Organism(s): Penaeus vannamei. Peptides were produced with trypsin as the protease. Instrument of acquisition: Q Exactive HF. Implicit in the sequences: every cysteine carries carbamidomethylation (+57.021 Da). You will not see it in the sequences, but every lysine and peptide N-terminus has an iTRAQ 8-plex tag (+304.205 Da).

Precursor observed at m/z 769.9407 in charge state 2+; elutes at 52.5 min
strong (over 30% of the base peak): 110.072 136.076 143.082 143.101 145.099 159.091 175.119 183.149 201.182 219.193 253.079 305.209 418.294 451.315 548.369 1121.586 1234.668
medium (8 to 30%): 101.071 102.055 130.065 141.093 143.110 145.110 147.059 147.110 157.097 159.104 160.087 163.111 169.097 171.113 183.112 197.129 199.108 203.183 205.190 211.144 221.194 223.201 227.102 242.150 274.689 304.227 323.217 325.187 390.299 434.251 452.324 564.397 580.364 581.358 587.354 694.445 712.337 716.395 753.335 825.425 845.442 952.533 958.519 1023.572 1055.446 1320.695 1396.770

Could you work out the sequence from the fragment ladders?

Given a precursor m/z of 769.9407 and a charge of 2+, the neutral mass equals 1537.867 Da.

y series read C-terminus first; origin at water plus a proton (19.018):
y1 175.119: +156.101 = R
y(n) 587.354: +412.235 = an unread stretch
y(n) 716.395: +129.041 = E
y(n) 845.442: +129.047 = E
y(n) 958.519: +113.077 = L/I
y(n) 1121.586: +163.067 = Y
Spacing between the final y ion and MH+: 417.29 = L/I with the terminal +304.21

b series, read from the N-terminus, starting from a proton (1.007):
b1 418.294: +417.287 = L/I with the terminal +304.21
b2 581.358: +163.064 = Y
b3 694.445: +113.087 = L/I
b5 952.533: +258.088 = possibly E + E
b6 1023.572: +71.039 = A

Joining the ladders at b 1023.572 and y 175.119: 341.19 = an unread stretch

Result: LYLEEA<341.19>R, incomplete where a mass is shown. L stands for leucine or isoleucine, which have the same mass.

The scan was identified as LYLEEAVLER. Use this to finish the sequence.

The gap of 341.19 is VLE, calculated 341.195.
Total: 1537.866 Da calculated, 1537.867 Da from the precursor.

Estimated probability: 99%
Annotation:
175.12: y1
587.35: y5
716.40: y6
845.44: y7
958.52: y8
1121.59: y9
418.29: b1
581.36: b2
694.45: b3
952.53: b5
1023.57: b6
390.30: a1
102.06: imm(E)
136.08: imm(Y)